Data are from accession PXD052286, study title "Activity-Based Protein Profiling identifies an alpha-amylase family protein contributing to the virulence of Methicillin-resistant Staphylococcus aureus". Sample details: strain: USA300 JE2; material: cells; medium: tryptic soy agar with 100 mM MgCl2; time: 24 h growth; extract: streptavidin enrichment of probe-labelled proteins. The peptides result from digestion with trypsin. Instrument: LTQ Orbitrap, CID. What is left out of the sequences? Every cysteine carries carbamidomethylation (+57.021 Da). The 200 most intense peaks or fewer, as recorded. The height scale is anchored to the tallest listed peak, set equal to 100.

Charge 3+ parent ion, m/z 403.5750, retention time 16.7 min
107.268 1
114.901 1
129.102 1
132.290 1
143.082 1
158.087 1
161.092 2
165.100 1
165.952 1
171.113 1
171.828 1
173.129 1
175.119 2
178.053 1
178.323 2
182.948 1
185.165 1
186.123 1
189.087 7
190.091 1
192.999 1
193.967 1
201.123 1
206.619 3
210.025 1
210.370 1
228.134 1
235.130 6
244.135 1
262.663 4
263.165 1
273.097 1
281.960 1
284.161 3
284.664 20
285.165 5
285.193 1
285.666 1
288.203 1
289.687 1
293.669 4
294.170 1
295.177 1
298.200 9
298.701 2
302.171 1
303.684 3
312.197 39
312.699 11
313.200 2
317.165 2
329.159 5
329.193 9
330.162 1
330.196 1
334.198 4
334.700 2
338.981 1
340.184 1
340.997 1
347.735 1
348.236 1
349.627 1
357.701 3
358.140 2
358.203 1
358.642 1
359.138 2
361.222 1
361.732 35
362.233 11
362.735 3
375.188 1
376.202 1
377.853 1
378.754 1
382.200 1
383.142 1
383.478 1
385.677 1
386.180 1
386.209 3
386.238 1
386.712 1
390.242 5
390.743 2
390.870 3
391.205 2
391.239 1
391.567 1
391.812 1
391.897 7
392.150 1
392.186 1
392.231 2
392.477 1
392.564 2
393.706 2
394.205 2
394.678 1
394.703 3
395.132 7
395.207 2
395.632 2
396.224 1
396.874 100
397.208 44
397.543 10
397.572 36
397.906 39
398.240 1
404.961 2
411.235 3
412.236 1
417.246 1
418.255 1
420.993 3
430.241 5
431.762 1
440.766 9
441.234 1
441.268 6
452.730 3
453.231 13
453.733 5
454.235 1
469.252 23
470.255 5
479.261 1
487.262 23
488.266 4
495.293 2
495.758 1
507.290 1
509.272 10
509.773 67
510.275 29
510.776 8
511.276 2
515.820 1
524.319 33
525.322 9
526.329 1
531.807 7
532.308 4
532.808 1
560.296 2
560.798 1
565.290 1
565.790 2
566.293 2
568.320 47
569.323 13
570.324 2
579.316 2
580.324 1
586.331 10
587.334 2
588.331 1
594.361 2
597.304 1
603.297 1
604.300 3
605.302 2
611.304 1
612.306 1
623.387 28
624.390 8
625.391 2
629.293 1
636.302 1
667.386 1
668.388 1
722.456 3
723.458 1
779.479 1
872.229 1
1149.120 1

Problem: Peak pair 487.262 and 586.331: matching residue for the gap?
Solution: The two peaks differ by 99.069; this matches valine (V), residue mass 99.068.

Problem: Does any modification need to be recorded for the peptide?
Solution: None.

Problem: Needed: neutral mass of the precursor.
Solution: Evaluating 3 × (m/z − 1.00728) gives 1207.703 Da.

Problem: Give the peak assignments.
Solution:
m/z 165.100: y3++
m/z 175.119: y1
m/z 186.123: b2
m/z 206.619: y4-H2O++
m/z 235.130: y5-H2O++
m/z 244.135: y5++
m/z 262.663: b5++
m/z 263.165: b5++ isotope
m/z 284.664: y6-H2O++
m/z 285.165: y6-H2O++ isotope
m/z 285.666: y6-H2O++ 2nd isotope
m/z 293.669: y6++
m/z 294.170: y6++ isotope
m/z 303.684: b6-NH3++
m/z 312.197: b6++
m/z 312.699: b6++ isotope
m/z 313.200: b6++ 2nd isotope
m/z 329.193: y3
m/z 330.196: y3 isotope
m/z 334.198: y7-H2O++
m/z 334.700: y7-H2O++ isotope
m/z 361.732: b7++
m/z 362.233: b7++ isotope
m/z 362.735: b7++ 2nd isotope
m/z 390.242: b8++
m/z 390.743: b8++ isotope
m/z 394.205: b4-NH3
m/z 396.224: int(GPQI)
m/z 397.572: p-H2O+++
m/z 397.906: p-H2O+++ isotope
m/z 398.240: p-H2O+++ 2nd isotope
m/z 411.235: b4
m/z 412.236: b4 isotope
m/z 430.241: y4
m/z 431.762: b9-H2O++
m/z 440.766: b9++
m/z 441.268: b9++ isotope
m/z 469.252: y5-H2O
m/z 470.255: y5-H2O isotope
m/z 487.262: y5
m/z 488.266: y5 isotope
m/z 507.290: b5-NH3
m/z 524.319: b5
m/z 525.322: b5 isotope
m/z 526.329: b5 2nd isotope
m/z 531.807: y11-H2O++
m/z 532.308: y11-H2O++ isotope
m/z 532.808: y11-H2O++ 2nd isotope
m/z 568.320: y6-H2O
m/z 569.323: y6-H2O isotope
m/z 570.324: y6-H2O 2nd isotope
m/z 586.331: y6
m/z 587.334: y6 isotope
m/z 594.361: int(PQIVVG)
m/z 623.387: b6
m/z 624.390: b6 isotope
m/z 625.391: b6 2nd isotope
m/z 667.386: y7-H2O
m/z 668.388: y7-H2O isotope
m/z 722.456: b7
m/z 723.458: b7 isotope
m/z 779.479: b8

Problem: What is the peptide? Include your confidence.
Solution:
- KGPQIVVGTPGR	99%